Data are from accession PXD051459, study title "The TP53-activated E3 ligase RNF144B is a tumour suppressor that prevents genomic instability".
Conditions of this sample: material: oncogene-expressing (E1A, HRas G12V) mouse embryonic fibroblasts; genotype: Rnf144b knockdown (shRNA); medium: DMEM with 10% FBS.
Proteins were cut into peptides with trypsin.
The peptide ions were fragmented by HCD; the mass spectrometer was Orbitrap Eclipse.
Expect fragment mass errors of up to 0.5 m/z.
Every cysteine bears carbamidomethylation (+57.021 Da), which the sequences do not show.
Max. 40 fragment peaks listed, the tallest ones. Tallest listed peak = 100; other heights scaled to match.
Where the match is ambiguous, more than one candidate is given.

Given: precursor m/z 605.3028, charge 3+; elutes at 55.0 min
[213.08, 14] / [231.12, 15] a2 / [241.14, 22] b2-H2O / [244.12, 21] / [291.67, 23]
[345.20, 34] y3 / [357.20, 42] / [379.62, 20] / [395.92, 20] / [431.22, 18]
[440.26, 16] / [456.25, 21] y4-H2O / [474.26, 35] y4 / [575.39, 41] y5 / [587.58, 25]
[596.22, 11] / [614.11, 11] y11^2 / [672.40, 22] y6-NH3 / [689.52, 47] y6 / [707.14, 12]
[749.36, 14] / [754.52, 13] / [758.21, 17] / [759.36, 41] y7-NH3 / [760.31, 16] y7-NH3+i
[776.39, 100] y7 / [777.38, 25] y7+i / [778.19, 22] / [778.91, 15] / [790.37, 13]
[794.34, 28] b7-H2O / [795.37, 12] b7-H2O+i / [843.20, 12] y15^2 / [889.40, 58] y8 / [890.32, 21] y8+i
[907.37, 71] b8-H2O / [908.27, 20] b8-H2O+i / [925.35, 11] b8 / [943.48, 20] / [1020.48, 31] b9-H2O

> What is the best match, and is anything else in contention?
EEESLHSIISNTEAVR 99%

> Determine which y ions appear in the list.
y3, y4, y5, y6, y7, y8, y11 and y15.

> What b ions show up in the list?
b8.

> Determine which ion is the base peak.
The ion observed at m/z 776.39 is y7. It represents the last 7 residues (SNTEAVR), charge 1+.